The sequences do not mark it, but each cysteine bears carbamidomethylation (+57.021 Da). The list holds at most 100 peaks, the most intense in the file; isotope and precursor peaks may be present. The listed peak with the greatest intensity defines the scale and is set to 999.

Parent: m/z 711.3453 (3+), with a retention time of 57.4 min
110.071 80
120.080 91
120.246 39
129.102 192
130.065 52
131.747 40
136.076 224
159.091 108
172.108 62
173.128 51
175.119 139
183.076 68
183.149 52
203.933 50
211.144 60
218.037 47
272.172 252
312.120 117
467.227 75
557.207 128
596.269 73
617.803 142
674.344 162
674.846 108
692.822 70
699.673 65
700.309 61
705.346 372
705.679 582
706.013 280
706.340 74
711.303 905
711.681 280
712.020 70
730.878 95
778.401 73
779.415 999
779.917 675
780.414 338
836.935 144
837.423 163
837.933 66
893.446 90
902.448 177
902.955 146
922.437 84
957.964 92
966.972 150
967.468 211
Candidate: QAEMDPILWYRQEAEPR
Confidence in the match: secure, 99%
Other contenders: nothing close
Calculated monoisotopic mass: 2131.0157 Da
Precursor error: -0.8 ppm
Bond coverage: 9 of 16
Species: Homo sapiens
Observed mass: 2131.014 Da
Residues the ladder does not order: Q1-A2, W9-E15
Peak annotations:
175.12  y(1)
272.17  y(2)
617.80  y(9)++
674.34  y(10)++
730.88  y(11)++
779.42  y(12)++
836.94  y(13)++
902.45  y(14)++
966.97  y(15)++
893.45  y(14)-H2O++
957.96  y(15)-H2O++
183.08  b(2)-NH3
312.12  b(3)-NH3
557.21  b(5)-H2O
172.11  a(2)
705.35  precursor-H2O+++
705.68  precursor-NH3+++
183.15  internal PI-CO
211.14  internal PI
136.08  Imm-Y
159.09  Imm-W
674.85  y(10)++ 13C
706.01  precursor-NH3+++ 13C
779.92  y(12)++ 13C
780.41  y(12)++ 13C2
902.96  y(14)++ 13C
967.47  y(15)++ 13C

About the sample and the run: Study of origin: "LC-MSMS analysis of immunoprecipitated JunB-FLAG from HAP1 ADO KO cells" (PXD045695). The sample is from Homo sapiens. Recorded for this sample: strain: HAP1; material: cells; genotype: ADO knockout, transfected with JUNB-FLAG plasmid; health: chronic myelogenous leukemia derived cell line; treatment: non-targeting control siRNA; dose: 25 nM siRNA; medium: IMDM; extract: JUNB-FLAG immunoprecipitation (Flag-Trap), Arg-C digest. The instrument in this experiment was Orbitrap Eclipse; ions were fragmented by HCD.